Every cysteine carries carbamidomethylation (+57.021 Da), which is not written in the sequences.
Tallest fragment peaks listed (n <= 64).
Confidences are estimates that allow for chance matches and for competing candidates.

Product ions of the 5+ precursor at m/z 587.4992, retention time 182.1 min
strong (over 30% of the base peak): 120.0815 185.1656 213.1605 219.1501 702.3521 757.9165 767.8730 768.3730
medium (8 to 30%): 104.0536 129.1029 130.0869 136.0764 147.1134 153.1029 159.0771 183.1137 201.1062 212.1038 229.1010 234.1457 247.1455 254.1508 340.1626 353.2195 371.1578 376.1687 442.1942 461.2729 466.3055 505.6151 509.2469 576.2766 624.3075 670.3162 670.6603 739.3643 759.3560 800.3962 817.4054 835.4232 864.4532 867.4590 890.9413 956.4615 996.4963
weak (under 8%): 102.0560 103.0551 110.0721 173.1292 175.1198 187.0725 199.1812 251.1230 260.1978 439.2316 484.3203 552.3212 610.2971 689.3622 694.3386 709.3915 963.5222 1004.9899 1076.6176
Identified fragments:
147.1134	y1 +K
260.1978	y2 +L
461.2729	y4 +NS
739.3643	y6 +YD
867.4590	y7 +K
996.4963	y8 +E
624.3075	y10 2+ +NH
702.3521	y12 2+ +GV
767.8730	y13 2+ +M
817.4054	y14 2+ +V
890.9413	y15 2+ +F
956.4615	y16 2+ +M
1004.9899	y17 2+ +P
213.1605	b2 +VI
129.1029	y1-H2O
130.0869	y1-NH3
759.3560	y13-NH3 2+
466.3055	b5-H2O
185.1656	a2
159.0771	internal SA
187.0725	internal AD
201.1062	internal PM-CO
219.1501	internal FV-CO
229.1010	internal PM
247.1455	internal FV
371.1578	internal PSAD
376.1687	internal PMF
442.1942	internal PSADA
509.2469	internal NHEK
102.0560	imm(E)
104.0536	imm(M)
110.0721	imm(H)
120.0815	imm(F)
136.0764	imm(Y)
768.3730	y13 2+ isotope
Peptide: VIISAPSADAPMFVMGVNHEKYDNSLK
Reliability: 99%
Chemical formula: C130H205N33O40S2
Theoretical neutral mass: 2932.4463 Da
Matched intensity: 68%
Backbone bonds with an ion: 14 of 26
Species: Homo sapiens

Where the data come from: The sample derives from Homo sapiens. The peptides come from proteins digested with trypsin. Fragmented using HCD.